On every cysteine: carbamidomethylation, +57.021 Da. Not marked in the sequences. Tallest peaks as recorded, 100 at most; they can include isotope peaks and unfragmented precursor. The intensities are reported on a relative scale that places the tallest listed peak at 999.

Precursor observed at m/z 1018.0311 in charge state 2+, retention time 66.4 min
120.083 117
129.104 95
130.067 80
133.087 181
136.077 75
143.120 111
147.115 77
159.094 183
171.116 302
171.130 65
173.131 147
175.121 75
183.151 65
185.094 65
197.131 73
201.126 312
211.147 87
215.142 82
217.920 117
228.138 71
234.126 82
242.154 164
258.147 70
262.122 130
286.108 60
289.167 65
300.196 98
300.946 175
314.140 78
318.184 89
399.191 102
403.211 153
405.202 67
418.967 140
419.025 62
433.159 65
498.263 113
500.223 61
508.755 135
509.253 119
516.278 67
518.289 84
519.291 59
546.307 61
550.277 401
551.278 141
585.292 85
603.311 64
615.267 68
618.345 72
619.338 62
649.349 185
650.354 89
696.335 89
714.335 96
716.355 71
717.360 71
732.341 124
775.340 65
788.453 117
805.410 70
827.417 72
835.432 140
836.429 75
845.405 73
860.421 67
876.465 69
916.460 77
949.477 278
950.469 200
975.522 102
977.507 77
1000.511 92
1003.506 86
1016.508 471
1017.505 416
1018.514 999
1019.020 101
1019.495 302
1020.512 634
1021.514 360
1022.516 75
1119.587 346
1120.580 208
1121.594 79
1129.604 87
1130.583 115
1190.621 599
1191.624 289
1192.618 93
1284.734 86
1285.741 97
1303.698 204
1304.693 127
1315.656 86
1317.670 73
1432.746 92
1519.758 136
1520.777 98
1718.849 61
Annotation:
m/z 175.121: y1 +R
m/z 289.167: y2 +N
m/z 403.211: y3 +N
m/z 550.277: y4 +F
m/z 649.349: y5 +V
m/z 835.432: y6 +W
m/z 949.477: y7 +N
m/z 1020.512: y8 +A
m/z 1119.587: y9 +V
m/z 1190.621: y10 +A
m/z 1303.698: y11 +I
m/z 1432.746: y12 +E
m/z 1519.758: y13 +S
m/z 201.126: b2 +SL
m/z 300.196: b3 +V
m/z 516.278: b5 +SE
m/z 603.311: b6 +S
m/z 732.341: b7 +E
m/z 916.460: b9 +IA
m/z 1003.506: y8-17
m/z 1718.849: y15-17
m/z 498.263: b5-18
m/z 585.292: b6-18
m/z 714.335: b7-18
m/z 827.417: b8-18
m/z 173.131: a2
m/z 143.120: internal-AV-28
m/z 171.116: internal-AV
m/z 234.126: internal-FN-28
m/z 242.154: internal-AVA
m/z 262.122: internal-FN
m/z 433.159: internal-SESE
m/z 120.083: Imm-F
m/z 159.094: Imm-W
m/z 551.278: y4 13C
m/z 650.354: y5 13C
m/z 836.429: y6 13C
m/z 1021.514: y8 13C
m/z 1022.516: y8 13C2
m/z 1191.624: y10 13C
m/z 1192.618: y10 13C2
m/z 1304.693: y11 13C
Candidate: SLVSESEIAVANWVFNNR
Match confidence: 0.99
PTMs: none
Formula: C90H139N25O29
Precursor mass error: +15.0 ppm
Explained intensity: 50%
Cleavages seen: 15 of 17
Protein: histidine kinase (CKN69_03190, A0A7Z8CZS7)
Protein's organism: Carnobacterium divergens
Order not shown by the fragments: S1-L2, S4-E5

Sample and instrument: The sample: material: bacterial cells; medium: meat simulation medium; time: exponential growth phase. Digestion protease: trypsin. The instrument was Q Exactive HF-X, and the fragmentation method was HCD.